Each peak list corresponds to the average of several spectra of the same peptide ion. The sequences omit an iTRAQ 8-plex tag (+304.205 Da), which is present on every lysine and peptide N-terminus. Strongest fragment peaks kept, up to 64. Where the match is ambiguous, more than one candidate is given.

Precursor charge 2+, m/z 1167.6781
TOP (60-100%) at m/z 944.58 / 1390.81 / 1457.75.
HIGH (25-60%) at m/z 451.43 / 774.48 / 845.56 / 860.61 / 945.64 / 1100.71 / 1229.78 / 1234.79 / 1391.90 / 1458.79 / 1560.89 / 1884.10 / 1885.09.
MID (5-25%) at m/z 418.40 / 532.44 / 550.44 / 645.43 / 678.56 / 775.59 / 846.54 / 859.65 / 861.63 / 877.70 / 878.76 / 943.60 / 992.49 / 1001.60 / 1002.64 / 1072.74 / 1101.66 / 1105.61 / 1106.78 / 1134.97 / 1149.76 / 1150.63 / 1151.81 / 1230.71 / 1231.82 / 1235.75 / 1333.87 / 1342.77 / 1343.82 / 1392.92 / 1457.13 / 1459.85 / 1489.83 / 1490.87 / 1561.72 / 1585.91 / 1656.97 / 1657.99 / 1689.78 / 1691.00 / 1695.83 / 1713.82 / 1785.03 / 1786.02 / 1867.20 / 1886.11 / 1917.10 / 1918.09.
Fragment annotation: b1 (418.40), y1 (451.43), b2 or y2-H2O (532.44), y2 (550.44), b3 (645.43), y4 (678.56), b4 (774.48), b4 iso1 (775.59), b5 (845.56), b5 iso1 (846.54), y6-H2O (859.65), y6 (877.70), y6 iso1 (878.76), b6 (944.58), b6 iso1 (945.64), y7 (992.49), b7 (1001.60), b7 iso1 (1002.64), a8 (1072.74), b8 (1100.71), b8 iso1 (1101.66), y8 (1105.61), y8 iso1 (1106.78), b9 (1229.78), b9 iso1 (1230.71), y9 (1234.79), y9 iso1 (1235.75), y10 (1333.87), b10 (1342.77), b10 iso1 (1343.82), y11 (1390.81), y11 iso1 (1391.90), b11 (1457.75), b11 iso1 (1458.79), y12 (1489.83), y12 iso1 (1490.87), y13 (1560.89), y13 iso1 (1561.72), b12 (1585.91), b13 (1656.97), b13 iso1 (1657.99), y14 (1689.78), b14-H2O (1695.83), b15 (1785.03), b16 (1884.10), b16 iso1 (1885.09), y16 (1917.10), y16 iso1 (1918.09)
Putative peptide: LNLEAVGVELDQAGAVK [confident]
PTMs: only the fixed ones
Explained intensity: 85%
Bonds covered: 14 of 16
Protein match: Glutathione reductase, cytosolic (At3g24170, P48641)
Residues: 305-321
Species: Arabidopsis thaliana

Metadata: The specimen is from Arabidopsis thaliana. For these spectra the fragmentation method was CID. Fragment m/z values are accurate only to about 0.5.